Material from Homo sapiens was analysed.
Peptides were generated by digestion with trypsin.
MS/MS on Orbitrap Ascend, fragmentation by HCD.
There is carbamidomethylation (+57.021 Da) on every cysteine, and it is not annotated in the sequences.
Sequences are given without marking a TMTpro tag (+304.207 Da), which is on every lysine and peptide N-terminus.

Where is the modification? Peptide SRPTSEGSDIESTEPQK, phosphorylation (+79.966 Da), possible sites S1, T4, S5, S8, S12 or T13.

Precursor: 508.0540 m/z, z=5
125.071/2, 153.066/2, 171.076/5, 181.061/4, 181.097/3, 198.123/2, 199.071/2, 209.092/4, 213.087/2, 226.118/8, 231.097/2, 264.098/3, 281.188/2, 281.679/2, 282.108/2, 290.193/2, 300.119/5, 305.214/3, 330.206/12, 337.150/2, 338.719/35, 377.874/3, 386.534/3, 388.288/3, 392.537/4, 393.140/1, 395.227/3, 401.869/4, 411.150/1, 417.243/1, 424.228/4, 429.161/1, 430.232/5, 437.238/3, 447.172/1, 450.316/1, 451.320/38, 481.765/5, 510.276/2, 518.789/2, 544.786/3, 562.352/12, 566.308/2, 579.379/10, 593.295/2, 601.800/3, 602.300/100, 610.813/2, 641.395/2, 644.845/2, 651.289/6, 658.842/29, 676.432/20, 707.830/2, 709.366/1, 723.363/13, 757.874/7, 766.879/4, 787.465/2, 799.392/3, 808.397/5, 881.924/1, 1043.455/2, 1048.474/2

On the basis of b5 2+ at 417.243, b6 2+ at 481.765 and b7 2+ at 510.276, the site that fits is S8, not S5. Judged by b5 2+ at 417.243, b6 2+ at 481.765 and b7 2+ at 510.276, the fit is to S8 and not to T4. Modification at S8 explains b9 2+ at 651.289 and b10 2+ at 707.830; modification at S12 does not. Result: site S8, SRPTSEGS[Phospho]DIESTEPQK.

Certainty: 0.99
Assigned peaks:
mz,ion
602.300,b9-H3PO4 2+
451.320,y1
338.719,y3 2+
658.842,b10-H3PO4 2+
676.432,y3
723.363,b11-H3PO4 2+
562.352,y2-NH3
330.206,y3-NH3 2+
579.379,y2
226.118,PQ internal
651.289,b9 2+
481.765,b6 2+
766.879,b12-H3PO4 2+
544.786,b8-H3PO4 2+
305.214,intact tag
281.679,y2-NH3 2+
707.830,b10 2+
198.123,PQ-CO internal
231.097,TE internal
290.193,y2 2+
510.276,b7 2+
213.087,TE-H2O internal
787.465,y4-H2O
881.924,b14-H3PO4 2+
417.243,b5 2+
447.172,ESTE internal